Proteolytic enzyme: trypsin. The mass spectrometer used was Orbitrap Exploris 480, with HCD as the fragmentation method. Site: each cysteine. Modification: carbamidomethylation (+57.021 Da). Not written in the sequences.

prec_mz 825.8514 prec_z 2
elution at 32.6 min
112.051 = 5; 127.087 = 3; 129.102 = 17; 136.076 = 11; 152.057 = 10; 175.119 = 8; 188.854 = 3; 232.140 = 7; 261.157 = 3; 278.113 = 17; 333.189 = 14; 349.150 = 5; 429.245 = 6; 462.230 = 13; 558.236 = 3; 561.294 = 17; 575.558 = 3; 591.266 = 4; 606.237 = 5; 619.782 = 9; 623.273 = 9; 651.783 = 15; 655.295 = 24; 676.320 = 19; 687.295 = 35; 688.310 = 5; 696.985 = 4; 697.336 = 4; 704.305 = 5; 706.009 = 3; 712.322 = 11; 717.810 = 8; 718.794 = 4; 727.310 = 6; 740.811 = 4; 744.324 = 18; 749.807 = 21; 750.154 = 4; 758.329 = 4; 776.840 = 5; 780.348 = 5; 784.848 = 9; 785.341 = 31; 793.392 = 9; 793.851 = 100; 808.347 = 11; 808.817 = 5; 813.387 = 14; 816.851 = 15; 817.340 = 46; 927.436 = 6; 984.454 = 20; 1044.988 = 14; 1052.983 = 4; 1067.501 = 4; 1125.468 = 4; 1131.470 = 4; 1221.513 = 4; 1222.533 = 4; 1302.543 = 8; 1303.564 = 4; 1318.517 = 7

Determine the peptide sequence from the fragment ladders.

For the precursor at m/z 825.8514 in charge state 2+, the neutral mass is 1649.688 Da.

We read the y series from the C-terminus, starting from water plus a proton (19.018):
y1 175.119: +156.101 = R
y2 232.140: +57.021 = G
y3 333.189: +101.049 = T
y4 462.230: +129.041 = E
y5 561.294: +99.064 = V
y6 676.320: +115.026 = D
y7 813.387: +137.067 = H
y8 927.436: +114.049 = N
y9 984.454: +57.018 = G
y10 1131.470: +147.016 = M(+15.99)
y12 1302.543: +171.073 = a gap (could be G + N, in either order)
Step from the last y ion to MH+: 348.15 = an open gap

b series | from N-terminus | start H+ (1.007):
b2 278.113: +277.106 = a gap (could be N + Y, in either order)
b3 349.150: +71.037 = A
b 1318.517: +969.367 = an open gap
From the last b ion up to MH+ less water: 314.17 = a gap (could be K + W, in either order)

Result: <gap 277.106>A<gap 171.073>M[Oxidation]GNHDVETGR, incomplete where a mass is shown.

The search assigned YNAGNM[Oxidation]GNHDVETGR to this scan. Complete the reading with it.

YN weighs 277.106, for the gap of 277.106.
GN weighs 171.064, for the gap of 171.073.
Its calculated mass is 1649.685 Da, and the precursor gives 1649.688.

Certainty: firm
Assignments: immonium Y 136.076, y1 175.119, y2 232.140, b2 278.113, y3 333.189, b3 349.150, y4 462.230, y5 561.294, y11-CH4SO 2+ 591.266, y12-CH4SO 2+ 619.782, y11 2+ 623.273, y12 2+ 651.783, y13-CH4SO 2+ 655.295, y6 676.320, y13 2+ 687.295, y14-CH4SO 2+ 712.322, y14 2+ 744.324, precursor-CH4SO 2+ 793.851, y7 813.387, precursor-H2O 2+ 816.851, precursor-NH3 2+ 817.340, y8 927.436, y9 984.454, b11-CH4SO 1125.468, y10 1131.470, y12 1302.543, b12 1318.517